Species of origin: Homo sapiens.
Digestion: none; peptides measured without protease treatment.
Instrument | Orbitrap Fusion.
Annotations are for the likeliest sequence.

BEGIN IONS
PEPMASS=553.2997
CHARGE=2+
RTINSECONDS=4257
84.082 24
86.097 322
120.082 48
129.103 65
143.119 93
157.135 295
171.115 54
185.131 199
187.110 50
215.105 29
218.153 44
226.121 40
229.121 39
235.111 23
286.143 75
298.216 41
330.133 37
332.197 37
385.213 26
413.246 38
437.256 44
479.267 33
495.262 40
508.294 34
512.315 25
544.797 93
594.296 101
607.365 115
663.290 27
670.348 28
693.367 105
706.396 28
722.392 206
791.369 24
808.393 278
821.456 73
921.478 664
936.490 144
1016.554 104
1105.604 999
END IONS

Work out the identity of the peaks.
84.082,immonium K-NH3
86.097,immonium L/I
120.082,immonium F
157.135,a2
185.131,b2
187.110,internal DV-CO
215.105,internal DV
218.153,y2
229.121,internal LD
298.216,b3
330.133,internal DVD
332.197,y3
413.246,b4
479.267,y4
512.315,b5
544.797,parent-NH3²⁺
594.296,y5
693.367,y6
791.369,y7-NH3
808.393,y7
921.478,y8
1016.554,b9
1105.604,parent

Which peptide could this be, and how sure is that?
ALLDVDFNKA
Assignment confidence: secure
Other contenders: none found

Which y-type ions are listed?
y2, y3, y4, y5, y6, y7 and y8.

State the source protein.
DNA topoisomerase 3-beta-1 (TOP3B, O95985), residues 777 to 786.